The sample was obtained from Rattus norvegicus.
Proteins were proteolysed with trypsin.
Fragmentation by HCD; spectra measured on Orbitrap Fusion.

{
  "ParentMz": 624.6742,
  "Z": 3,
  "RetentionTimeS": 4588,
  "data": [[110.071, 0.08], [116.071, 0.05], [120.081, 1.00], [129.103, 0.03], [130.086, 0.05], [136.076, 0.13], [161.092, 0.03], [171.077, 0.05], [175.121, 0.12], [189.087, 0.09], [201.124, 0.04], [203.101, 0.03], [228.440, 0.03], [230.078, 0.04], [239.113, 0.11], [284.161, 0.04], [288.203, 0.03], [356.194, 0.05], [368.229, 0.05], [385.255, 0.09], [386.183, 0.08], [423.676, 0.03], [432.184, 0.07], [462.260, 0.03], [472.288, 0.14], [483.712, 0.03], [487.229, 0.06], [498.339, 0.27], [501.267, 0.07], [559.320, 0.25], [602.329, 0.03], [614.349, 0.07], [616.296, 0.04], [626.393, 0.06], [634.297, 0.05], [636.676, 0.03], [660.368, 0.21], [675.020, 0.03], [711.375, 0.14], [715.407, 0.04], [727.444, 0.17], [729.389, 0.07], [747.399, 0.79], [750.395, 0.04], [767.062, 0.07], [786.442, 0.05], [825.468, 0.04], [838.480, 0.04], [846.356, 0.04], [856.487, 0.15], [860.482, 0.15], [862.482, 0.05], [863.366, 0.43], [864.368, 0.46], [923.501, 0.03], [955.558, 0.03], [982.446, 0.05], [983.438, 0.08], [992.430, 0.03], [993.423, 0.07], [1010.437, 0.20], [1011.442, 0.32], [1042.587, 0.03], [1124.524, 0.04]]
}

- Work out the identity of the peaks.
  y4 (498.339) | y6 (727.444) | y7 (856.487) | y1 (175.121) | b2 (189.087) | b5 (501.267) | b6 (614.349) | y5 (626.393) | b2-H2O (171.077) | b3-H2O (284.161) | y7-H2O (838.480) | y2 (288.203) | y8 (955.558) | a2 (161.092) | y9 (1042.587)

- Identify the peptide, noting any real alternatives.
  STLQAISESVETQPLLR (strong)
Another precursor seems to contribute: THFTFNDFISTSSPLR/3 at m/z 623.97, with b2 (239.113) | y3 (385.255) | b3 (386.183) | y4 (472.288) | b4 (487.229) | y5 (559.320) | b5 (634.297) | y6 (660.368) | y7 (747.399) | y8 (860.482) | b7 (863.366) | b8 (1010.437)